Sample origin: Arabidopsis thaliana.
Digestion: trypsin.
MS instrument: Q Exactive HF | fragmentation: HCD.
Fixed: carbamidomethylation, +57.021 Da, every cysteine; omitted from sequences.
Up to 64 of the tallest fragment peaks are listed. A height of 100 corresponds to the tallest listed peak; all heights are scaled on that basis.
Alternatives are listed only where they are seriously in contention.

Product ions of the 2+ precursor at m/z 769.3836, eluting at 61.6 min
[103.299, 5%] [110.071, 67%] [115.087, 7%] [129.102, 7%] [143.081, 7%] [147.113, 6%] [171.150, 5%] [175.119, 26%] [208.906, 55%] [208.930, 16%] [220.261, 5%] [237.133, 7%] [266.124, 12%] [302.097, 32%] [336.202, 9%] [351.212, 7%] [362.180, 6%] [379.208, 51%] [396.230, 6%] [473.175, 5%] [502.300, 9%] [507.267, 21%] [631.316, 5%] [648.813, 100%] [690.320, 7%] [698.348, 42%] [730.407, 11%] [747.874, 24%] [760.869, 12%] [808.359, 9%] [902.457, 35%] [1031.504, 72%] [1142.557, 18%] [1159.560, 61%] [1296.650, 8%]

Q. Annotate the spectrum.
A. y1 +R 175.119 | y4 +IVD 502.300 | y6 +VE 730.407 | y8 +GD 902.457 | y9 +E 1031.504 | y10 +Q 1159.560 | y11(2+) +H 648.813 | y12(2+) +V 698.348 | b1 +[Carbamyl]-V 143.081 | b3 +VH 379.208 | b4 +Q 507.267 | b7 +EGD 808.359 | a1 115.087 | a3 351.212 | parent-NH3(2+) 760.869 | VH internal 237.133 | HQ internal 266.124 | EGD internal 302.097 | H immonium 110.071

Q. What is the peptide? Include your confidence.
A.
1) [Carbamyl]-VVHQEGDVEIVDR - 0.85

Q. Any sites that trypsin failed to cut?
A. None were missed.

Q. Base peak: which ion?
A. The peak at m/z 648.813 belongs to y11(2+), i.e. the last 11 residues (HQEGDVEIVDR), charge 2+.